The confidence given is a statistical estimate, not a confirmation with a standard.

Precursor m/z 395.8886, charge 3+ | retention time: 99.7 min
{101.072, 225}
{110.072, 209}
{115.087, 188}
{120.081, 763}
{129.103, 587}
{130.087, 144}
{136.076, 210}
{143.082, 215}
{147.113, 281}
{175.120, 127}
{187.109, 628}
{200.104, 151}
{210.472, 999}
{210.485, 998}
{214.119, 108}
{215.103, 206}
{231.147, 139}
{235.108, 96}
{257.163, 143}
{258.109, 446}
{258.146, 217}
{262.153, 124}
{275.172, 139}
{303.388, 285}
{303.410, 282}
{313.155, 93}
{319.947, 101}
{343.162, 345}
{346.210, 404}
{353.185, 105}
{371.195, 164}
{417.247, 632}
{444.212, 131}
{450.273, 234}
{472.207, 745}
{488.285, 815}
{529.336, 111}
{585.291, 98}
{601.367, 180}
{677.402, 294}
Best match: DVQEIIAAAQK
Match probability: 0.99
Modifications: none; Precursor error: +3.3 ppm; Intensity explained: 51%; Bonds covered: 9 of 10; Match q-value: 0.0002; Species: Drosophila melanogaster
Fragment ions:
immonium Q 101.07
y1-H2O+ 129.10
y1-NH3+ 130.09
y1+ 147.11
a2+ 187.11
int AAA 214.12
b2+ 215.10
y2-H2O+ 257.16
y2-NH3+ 258.15
y2+ 275.17
b3+ 343.16
y3+ 346.21
int QEI-H2O 353.19
int QEI 371.20
y4+ 417.25
a4+ 444.21
b4+ 472.21
y5+ 488.29
b5+ 585.29
y6+ 601.37

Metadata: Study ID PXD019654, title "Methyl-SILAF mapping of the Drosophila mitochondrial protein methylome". The sample is from Drosophila melanogaster. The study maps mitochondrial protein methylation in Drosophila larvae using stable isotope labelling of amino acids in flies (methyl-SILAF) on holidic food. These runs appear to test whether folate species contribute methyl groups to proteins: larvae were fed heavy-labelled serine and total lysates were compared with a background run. Cleaved with trypsin. Fragmentation was carried out by HCD.